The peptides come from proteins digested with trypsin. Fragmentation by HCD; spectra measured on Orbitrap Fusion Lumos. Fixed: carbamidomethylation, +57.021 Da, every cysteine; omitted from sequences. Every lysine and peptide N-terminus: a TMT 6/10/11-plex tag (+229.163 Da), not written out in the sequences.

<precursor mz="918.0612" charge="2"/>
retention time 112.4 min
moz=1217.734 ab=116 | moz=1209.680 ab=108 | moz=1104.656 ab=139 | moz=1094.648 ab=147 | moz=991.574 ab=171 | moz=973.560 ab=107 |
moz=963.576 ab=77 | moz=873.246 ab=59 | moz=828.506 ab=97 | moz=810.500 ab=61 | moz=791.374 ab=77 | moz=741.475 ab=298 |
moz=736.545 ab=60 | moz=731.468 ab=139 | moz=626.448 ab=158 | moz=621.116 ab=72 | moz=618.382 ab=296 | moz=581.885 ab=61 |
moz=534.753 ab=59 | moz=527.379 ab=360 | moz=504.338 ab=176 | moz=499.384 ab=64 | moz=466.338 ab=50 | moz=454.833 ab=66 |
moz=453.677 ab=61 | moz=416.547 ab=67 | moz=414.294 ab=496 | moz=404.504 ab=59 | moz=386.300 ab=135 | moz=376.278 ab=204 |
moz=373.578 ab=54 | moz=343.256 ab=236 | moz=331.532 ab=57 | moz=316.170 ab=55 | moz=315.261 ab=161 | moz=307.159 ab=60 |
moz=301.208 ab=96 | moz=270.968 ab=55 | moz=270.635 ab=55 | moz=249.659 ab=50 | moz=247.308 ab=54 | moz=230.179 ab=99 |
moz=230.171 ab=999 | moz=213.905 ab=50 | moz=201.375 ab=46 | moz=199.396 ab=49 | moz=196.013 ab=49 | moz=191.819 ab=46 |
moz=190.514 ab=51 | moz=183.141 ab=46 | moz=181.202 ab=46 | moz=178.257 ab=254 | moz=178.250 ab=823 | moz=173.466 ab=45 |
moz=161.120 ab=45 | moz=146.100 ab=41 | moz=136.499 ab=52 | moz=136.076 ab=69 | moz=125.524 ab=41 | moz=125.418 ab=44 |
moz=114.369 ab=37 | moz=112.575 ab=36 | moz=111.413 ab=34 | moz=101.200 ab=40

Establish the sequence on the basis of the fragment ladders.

Precursor neutral mass is 1834.108 Da (m/z 918.0612, charge state 2+).

y series, read from the C-terminus, beginning at water plus a proton (19.018):
y1 376.278: +357.260 = K(+229.16)
y2 504.338: +128.060 = Q
y3 618.382: +114.044 = N
y4 731.468: +113.086 = L/I
y ion 1094.648: +363.180 = a gap (residues unknown)
y ion 1209.680: +115.032 = D
Last y ion to MH+: 625.44 = a gap (residues unknown)

b ladder from the N-terminus, baseline proton = 1.007:
b1 343.256: +342.249 = L/I with the terminal +229.16
b2 414.294: +71.038 = A
b3 527.379: +113.085 = L/I
b4 626.448: +99.069 = V
b5 741.475: +115.027 = D
b6 828.506: +87.031 = S
b7 991.574: +163.068 = Y
b8 1104.656: +113.082 = L/I
b9 1217.734: +113.078 = L/I
(MH+ - H2O) less the final b ion: 599.37 = a gap (residues unknown)

Peptide match IALVDSYLLNQK; calc. mass 1834.097 Da. Telling L from I takes more than these masses.

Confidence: 99%
Labelled peaks: y1 376.278, y2 504.338, y3 618.382, y4 731.468, y7 1094.648, y8 1209.680, b1 343.256, b2 414.294, b3 527.379, b4 626.448, b5 741.475, b6 828.506, b7 991.574, b8 1104.656, b9 1217.734, b6-H2O 810.500, b7-H2O 973.560, a1 315.261, a2 386.300, a3 499.384, a7 963.576, Imm-Y 136.076, whole tag 230.171